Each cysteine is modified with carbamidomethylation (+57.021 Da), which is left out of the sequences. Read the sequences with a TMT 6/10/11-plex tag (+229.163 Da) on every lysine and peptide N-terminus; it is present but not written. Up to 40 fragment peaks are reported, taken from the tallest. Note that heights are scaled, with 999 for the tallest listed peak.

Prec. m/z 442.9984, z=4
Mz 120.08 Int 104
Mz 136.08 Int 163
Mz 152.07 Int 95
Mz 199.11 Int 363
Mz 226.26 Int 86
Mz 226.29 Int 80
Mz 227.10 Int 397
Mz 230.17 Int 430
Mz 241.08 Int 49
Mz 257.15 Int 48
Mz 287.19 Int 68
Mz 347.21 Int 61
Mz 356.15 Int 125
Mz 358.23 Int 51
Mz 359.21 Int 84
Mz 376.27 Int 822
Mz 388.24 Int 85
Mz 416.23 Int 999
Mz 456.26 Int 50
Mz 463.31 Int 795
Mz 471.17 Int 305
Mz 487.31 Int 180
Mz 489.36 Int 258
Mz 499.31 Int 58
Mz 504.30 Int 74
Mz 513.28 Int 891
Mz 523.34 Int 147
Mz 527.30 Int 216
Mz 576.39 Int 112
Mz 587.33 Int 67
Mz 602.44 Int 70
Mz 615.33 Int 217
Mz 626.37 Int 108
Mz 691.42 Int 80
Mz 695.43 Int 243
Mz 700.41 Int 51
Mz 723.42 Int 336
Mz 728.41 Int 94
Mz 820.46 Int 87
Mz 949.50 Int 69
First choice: GEPPLPEEDLSK (0.99)
Mods: only the fixed ones
Elemental formula: C73[13C]8H131N15[15N]2O26
Calculated mass: 1767.9660 Da
Share of listed intensity explained: 69%
Backbone bonds with an ion: 8 of 11
From protein: Eukaryotic translation initiation factor 3 subunit H (EIF3H, O15372)
Location: 292-303
Order taken from the database: P4-L5, P6-E8
Fragment ions:
b2 416.23
b3 513.28
y1 376.27
y2 463.31
cleaved tag 230.17
int. EP 227.10
int. EP-CO 199.11
b5 723.42
int. PEED 471.17
a5 695.43
y3 576.39
a2 388.24
y4 691.42
b1 287.19

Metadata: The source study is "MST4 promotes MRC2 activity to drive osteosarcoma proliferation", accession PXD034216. organism=Homo sapiens. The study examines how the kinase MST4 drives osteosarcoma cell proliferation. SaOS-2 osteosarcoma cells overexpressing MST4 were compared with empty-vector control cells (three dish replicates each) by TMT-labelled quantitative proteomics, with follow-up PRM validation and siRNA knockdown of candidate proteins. Recorded for this sample: strain: SaOS-2; material: osteosarcoma cells; tmt mix: MST4 overexpression and empty vector control, three replicates each. The protease used was trypsin. The measurements used Orbitrap Fusion as the mass spectrometer and HCD for fragmentation.